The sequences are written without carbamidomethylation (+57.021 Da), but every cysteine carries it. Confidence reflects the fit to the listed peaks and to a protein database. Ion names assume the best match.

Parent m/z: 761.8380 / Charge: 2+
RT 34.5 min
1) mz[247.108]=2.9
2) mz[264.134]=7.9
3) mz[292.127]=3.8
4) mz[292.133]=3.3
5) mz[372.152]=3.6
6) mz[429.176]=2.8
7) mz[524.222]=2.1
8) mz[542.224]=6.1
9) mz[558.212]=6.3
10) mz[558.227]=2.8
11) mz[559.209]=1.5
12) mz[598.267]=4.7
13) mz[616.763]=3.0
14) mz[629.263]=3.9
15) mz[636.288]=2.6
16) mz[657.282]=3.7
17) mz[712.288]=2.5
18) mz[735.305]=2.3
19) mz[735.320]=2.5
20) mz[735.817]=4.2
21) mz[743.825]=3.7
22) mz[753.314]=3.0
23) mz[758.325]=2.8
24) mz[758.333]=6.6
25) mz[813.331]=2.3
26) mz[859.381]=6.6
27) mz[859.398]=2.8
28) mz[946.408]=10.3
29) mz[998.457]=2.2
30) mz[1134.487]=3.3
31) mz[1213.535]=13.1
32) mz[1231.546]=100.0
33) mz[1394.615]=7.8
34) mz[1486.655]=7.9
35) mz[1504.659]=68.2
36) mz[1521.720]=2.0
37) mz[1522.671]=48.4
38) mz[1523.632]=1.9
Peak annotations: y12 = 1231.55 | precursor = 1522.67 | y12-H2O = 1213.54 | y9 = 946.41 | a2 = 264.13 | y13 = 1394.62 | y8 = 859.38 | y7 = 758.33 | y5 = 558.21 | b2 = 292.13 | y6 = 657.28 | y3 = 372.15 | y11 = 1134.49 | precursor-NH3++ = 753.31 | y4 = 429.18 | b12-NH3++ = 636.29
Candidate peptides:
#1 QYPSTSTTVEGHTD - 0.99
Calculated monoisotopic mass: 1521.6583 Da
Precursor mass error: +2.0 ppm
Intensity explained: 63%
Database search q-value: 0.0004
Termini: one end was not made by the enzyme

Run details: Digested with trypsin. The instrument in this experiment was timsTOF HT.